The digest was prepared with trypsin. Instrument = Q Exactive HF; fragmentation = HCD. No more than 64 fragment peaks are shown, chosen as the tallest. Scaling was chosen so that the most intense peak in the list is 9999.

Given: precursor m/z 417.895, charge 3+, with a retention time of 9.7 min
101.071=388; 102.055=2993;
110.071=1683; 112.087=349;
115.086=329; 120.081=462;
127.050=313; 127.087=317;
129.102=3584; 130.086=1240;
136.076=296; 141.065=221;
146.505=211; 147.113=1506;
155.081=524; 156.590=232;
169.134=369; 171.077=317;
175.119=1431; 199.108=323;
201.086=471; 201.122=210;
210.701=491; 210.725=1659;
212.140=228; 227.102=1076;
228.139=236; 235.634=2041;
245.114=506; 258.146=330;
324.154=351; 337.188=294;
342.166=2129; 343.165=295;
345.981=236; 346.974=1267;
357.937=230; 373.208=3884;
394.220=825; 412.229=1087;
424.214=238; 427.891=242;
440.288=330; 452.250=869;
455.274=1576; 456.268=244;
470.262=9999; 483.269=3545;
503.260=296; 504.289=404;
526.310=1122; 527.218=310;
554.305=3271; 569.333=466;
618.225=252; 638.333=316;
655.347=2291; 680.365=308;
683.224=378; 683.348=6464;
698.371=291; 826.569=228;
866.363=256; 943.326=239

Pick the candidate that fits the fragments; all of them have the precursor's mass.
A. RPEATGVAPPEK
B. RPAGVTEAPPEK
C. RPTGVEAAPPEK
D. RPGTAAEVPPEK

D, that is, RPGTAAEVPPEK.

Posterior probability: 0.99
Peak identities:
- 102.055: immonium E
- 112.087: immonium R-NH3
- 127.087: internal PG-CO
- 129.102: y1-H2O
- 130.086: y1-NH3
- 147.113: y1
- 155.081: internal PG
- 199.108: internal PE-CO
- 201.086: internal AE
- 227.102: internal PE
- 235.634: y4²⁺
- 258.146: y2-H2O
- 324.154: internal PPE
- 373.208: y3
- 394.220: b4-H2O
- 412.229: b4
- 452.250: y4-H2O
- 455.274: a5
- 470.262: y4
- 483.269: b5
- 526.310: a6
- 554.305: b6
- 569.333: y5
- 680.365: y6-H2O
- 683.348: b7
- 698.371: y6